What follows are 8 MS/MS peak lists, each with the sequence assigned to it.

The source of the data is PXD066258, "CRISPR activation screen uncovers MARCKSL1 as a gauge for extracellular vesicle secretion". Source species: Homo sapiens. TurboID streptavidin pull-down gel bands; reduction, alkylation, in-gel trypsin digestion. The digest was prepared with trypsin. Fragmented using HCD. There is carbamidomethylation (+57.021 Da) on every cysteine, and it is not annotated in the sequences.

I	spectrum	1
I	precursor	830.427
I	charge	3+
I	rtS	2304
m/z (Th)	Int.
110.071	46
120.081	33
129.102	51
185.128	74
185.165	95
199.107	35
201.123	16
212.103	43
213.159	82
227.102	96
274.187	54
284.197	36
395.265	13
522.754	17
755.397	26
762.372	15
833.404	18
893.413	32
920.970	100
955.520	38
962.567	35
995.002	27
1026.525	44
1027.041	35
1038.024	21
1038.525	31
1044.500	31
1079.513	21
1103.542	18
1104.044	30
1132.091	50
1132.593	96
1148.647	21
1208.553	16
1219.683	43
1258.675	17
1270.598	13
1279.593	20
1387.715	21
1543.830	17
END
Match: IAVMSFPAEGVESALKNNIEDVR
Confidence: good
Other possibilities: none found
Bonds covered: 7 of 22
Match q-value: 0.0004
Protein match: Cyclin-G-associated kinase (GAK, O14976)
Residues: 417-439
Explained peaks:
ion	m/z
imm(F)	120.081
b2	185.128
y2	274.187
b3	284.197
y17++	920.970
y19++	1038.024
y19++ isotope	1038.525
y20++	1103.542
y20++ isotope	1104.044
y11	1258.675
y12	1387.715

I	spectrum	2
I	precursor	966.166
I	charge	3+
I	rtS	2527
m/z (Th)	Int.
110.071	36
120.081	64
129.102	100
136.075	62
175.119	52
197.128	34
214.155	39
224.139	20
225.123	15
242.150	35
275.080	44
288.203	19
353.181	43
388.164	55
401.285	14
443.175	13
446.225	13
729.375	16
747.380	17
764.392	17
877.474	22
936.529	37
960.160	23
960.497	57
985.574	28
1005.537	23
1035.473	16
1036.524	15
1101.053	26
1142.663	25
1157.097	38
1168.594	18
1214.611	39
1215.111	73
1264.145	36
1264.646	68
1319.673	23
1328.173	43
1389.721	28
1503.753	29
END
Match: QLQVDLQILRDENYYQLEELAFR
Confidence: good
Other possibilities: none found
Bonds covered: 10 of 22
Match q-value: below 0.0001
Protein match: Microtubule-actin cross-linking factor 1, isoforms 1/2/3/4/5 (MACF1, Q9UPN3)
Residues: 486-508
Explained peaks:
ion	m/z
imm(F)	120.081
imm(Y)	136.075
y1	175.119
a2	214.155
b2-H2O	224.139
b2-NH3	225.123
b2	242.150
b3-NH3	353.181
y6	764.392
y7	877.474
precursor-H2O+++	960.160
precursor-NH3+++	960.497
y8	1005.537
y16++	1036.524
y18++	1157.097
y9	1168.594
y19++	1214.611
y19++ isotope	1215.111
y20++	1264.145
y20++ isotope	1264.646
y21++	1328.173

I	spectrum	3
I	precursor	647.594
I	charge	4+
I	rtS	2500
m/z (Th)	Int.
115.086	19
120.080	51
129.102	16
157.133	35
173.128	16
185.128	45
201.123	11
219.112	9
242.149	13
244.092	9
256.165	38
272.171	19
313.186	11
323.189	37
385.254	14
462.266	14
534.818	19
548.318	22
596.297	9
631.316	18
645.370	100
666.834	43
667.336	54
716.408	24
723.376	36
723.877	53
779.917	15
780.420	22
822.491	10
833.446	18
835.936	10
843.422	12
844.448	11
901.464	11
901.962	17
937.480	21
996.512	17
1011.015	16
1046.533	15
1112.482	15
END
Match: IAALQAFADQLIAAGHYAKGDISSR
Confidence: good
Other possibilities: none found
Bonds covered: 9 of 24
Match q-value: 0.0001
Protein match: Spectrin alpha chain, non-erythrocytic 1 (SPTAN1, Q13813)
Residues: 1501-1525
Explained peaks:
ion	m/z
imm(F)	120.080
a2	157.133
b2	185.128
b3	256.165
int. ALQ	313.186
y4	462.266
y12++	631.316
y13++	666.834
y13++ isotope	667.336
y14++	723.376
y14++ isotope	723.877
y15++	779.917
y15++ isotope	780.420
y8	833.446
y9	996.512

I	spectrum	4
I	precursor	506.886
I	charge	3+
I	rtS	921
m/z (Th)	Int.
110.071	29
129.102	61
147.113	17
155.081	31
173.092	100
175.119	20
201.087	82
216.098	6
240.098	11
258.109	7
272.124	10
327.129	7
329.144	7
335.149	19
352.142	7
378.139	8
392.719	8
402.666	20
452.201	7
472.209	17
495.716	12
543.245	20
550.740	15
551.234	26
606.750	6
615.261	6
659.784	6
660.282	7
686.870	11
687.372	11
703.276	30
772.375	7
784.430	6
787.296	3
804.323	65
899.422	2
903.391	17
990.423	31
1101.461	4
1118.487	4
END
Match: AEAEQSVTCAHCR
Confidence: firm
Other possibilities: none found
Bonds covered: 11 of 12
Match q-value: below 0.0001
Protein match: Zinc finger ZZ-type and EF-hand domain-containing protein 1 (ZZEF1, O43149)
Residues: 708-720
Explained peaks:
ion	m/z
imm(H)	110.071
a2	173.092
y1	175.119
b2	201.087
int. QS	216.098
int. EQ-H2O	240.098
int. EQ	258.109
b3	272.124
int. AEQ	329.144
y2	335.149
y5++	352.142
y6++	402.666
y7++	452.201
y3	472.209
y8++	495.716
y4	543.245
y9-H2O++	550.740
y9-NH3++	551.234
y10-H2O++	615.261
y11++	659.784
y11++ isotope	660.282
y5	703.276
y6-NH3	787.296
y6	804.323
y7	903.391
y8	990.423
y9-NH3	1101.461
y9	1118.487

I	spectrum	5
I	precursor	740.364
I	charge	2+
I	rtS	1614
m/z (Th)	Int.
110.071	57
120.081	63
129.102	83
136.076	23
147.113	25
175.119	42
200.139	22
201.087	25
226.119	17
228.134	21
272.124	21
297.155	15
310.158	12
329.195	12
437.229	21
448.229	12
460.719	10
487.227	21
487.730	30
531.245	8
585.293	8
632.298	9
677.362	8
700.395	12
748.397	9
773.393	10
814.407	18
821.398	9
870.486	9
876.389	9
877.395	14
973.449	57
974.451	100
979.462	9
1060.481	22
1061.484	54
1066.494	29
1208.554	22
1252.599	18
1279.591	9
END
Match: NLSVSCAAASVASSR
Confidence: good
Other possibilities: none found
Bonds covered: 6 of 14
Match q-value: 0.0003
Protein match: Endoribonuclease Dicer (DICER1, Q9UPY3)
Residues: 1616-1630
Explained peaks:
ion	m/z
y1	175.119
a2	200.139
b2	228.134
b3-H2O	297.155
y7	677.362
y8	748.397
y10	979.462
y11	1066.494
y13	1252.599

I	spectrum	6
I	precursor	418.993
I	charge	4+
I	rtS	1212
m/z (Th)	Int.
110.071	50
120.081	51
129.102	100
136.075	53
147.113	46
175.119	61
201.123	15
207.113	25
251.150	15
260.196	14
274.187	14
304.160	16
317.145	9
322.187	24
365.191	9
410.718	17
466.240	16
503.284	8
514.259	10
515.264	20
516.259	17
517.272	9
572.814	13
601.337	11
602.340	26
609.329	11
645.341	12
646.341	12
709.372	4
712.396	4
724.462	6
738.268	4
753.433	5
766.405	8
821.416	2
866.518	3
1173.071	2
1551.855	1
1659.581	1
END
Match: LHNTIVEINNHKLK
Confidence: firm
Other possibilities: none found
Bonds covered: 7 of 13
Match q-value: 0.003
Protein match: Structural maintenance of chromosomes protein 4 (SMC4, Q9NTJ3)
Residues: 887-900
Explained peaks:
ion	m/z
imm(H)	110.071
y1-H2O	129.102
y1	147.113
b2	251.150
y2	260.196
b3	365.191
b4	466.240
y6	753.433
y7	866.518

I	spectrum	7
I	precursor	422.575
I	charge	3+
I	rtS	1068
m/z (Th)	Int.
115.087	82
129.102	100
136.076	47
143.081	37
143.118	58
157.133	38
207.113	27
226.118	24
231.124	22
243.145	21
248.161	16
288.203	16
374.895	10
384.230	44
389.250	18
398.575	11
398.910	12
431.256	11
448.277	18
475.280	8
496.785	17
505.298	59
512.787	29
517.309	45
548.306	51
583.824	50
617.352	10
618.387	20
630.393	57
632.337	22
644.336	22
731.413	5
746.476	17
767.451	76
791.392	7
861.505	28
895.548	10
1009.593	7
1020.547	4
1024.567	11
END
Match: VAAYDKLEKTK
Confidence: firm
Other possibilities: none found
Bonds covered: 8 of 10
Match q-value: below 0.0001
Protein match: Myosin-9 (MYH9, P35579)
Residues: 1405-1415
Explained peaks:
ion	m/z
y1-H2O	129.102
imm(Y)	136.076
a2	143.118
y2	248.161
y7++	431.256
y4	505.298
y8++	512.787
y9++	548.306
y10++	583.824
y5	618.387
y6	746.476
y7	861.505
y8	1024.567

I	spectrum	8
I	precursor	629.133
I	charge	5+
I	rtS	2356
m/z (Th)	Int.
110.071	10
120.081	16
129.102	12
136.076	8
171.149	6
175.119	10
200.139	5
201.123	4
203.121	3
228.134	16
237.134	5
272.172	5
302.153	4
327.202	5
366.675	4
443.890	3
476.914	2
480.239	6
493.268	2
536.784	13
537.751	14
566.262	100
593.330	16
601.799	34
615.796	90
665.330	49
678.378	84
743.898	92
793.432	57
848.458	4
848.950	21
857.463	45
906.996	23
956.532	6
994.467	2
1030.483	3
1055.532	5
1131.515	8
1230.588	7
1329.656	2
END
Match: HVDAHATLNDGVVVQVMGLLSNNNQALRR
Confidence: firm
Other possibilities: none found
Bonds covered: 15 of 28
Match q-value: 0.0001
Protein match: Ras GTPase-activating protein-binding protein 1 (G3BP1, Q13283)
Residues: 79-107
Explained peaks:
ion	m/z
imm(H)	110.071
y1	175.119
int. LN-CO	200.139
int. LS	201.123
int. LN	228.134
b2	237.134
int. MGL	302.153
int. VVQ	327.202
b7++	366.675
b13+++	443.890
b14+++	476.914
b9++	480.239
y8++	493.268
y9++	536.784
b10++	537.751
b11++	566.262
y10++	593.330
b12++	615.796
b13++	665.330
y12++	678.378
y13++	743.898
y14++	793.432
y15-H2O++	848.458
y15-NH3++	848.950
y15++	857.463
y16++	906.996
y17++	956.532
y9-NH3	1055.532
b11	1131.515
b12	1230.588
b13	1329.656